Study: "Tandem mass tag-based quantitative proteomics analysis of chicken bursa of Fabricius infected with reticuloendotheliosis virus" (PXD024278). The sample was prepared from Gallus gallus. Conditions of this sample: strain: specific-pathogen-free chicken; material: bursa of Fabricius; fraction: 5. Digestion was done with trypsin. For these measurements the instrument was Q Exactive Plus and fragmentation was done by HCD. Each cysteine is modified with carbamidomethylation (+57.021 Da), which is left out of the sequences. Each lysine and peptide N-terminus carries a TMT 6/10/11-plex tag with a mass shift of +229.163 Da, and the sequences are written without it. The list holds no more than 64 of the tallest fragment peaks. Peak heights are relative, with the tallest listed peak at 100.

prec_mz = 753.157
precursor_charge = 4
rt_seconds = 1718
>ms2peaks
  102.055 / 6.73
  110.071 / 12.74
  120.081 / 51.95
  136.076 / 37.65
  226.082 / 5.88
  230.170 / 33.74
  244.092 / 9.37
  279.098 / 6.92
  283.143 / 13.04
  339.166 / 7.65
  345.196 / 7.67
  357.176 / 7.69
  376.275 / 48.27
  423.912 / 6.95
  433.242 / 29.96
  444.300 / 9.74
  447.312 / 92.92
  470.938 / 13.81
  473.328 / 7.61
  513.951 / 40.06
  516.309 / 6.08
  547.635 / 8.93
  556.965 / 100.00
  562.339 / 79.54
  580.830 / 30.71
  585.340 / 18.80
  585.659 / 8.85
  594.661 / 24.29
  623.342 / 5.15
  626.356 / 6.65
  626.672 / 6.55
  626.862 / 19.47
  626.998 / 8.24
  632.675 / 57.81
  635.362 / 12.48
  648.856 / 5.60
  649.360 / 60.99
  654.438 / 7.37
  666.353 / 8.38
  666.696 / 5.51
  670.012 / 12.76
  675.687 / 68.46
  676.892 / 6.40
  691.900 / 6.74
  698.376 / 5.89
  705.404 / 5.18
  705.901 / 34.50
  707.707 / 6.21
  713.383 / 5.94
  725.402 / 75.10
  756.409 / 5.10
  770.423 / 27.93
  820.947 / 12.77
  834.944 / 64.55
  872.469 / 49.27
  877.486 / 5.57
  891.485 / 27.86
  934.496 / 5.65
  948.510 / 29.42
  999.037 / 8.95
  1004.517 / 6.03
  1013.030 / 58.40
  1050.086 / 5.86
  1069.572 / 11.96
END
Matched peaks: 376.275 is y1, 447.312 is y2, 562.339 is y3, 725.402 is y4, 872.469 is y5, 345.196 is b1, 516.309 is b5^2, 580.830 is b6^2, 649.360 is b7^2, 433.242 is b7^3, 705.901 is b8^2, 470.938 is b8^3, 770.423 is b9^2, 513.951 is b9^3, 834.944 is b10^2, 556.965 is b10^3, 891.485 is b11^2, 594.661 is b11^3, 948.510 is b12^2, 632.675 is b12^3, 1013.030 is b13^2, 675.687 is b13^3, 1069.572 is b14^2, 713.383 is b14^3, 1004.517 is b13-NH3^2, 226.082 is int. NE-H2O, 244.092 is int. NE, 279.098 is int. YD, 339.166 is int. EIN-H2O, 357.176 is int. EIN, 102.055 is imm E, 110.071 is imm H, 120.081 is imm F, 136.076 is imm Y, 230.170 is cleaved tag
Possible sequences: {"DSIEKEHIEEINELFYDAK": "secure, 99%"}
Modified residues: only the fixed ones; Formula: C127[13C]12H216N27[15N]3O43; Monoisotopic mass: 3008.5951 Da; Intensity explained: 83%; Precursor neutral mass: 3008.599 Da; Stretches of unproven order: S2-K5